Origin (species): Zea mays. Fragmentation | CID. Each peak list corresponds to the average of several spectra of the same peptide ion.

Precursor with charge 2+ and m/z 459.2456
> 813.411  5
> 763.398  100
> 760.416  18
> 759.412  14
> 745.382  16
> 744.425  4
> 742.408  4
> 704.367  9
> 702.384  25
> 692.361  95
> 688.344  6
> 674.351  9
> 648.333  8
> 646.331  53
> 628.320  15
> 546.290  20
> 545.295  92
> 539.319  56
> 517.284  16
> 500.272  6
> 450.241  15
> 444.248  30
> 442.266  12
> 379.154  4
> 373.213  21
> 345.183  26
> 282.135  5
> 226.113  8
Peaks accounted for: {"226.113": "b3", "373.213": "y3", "444.248": "y4", "545.295": "y5", "546.290": "y5 13C", "674.351": "y6-H2O", "692.361": "y6", "745.382": "y7-H2O", "763.398": "y7"}
Call: GPAFTAPTR, probability 0.99
Chemical formula: C41H64N12O12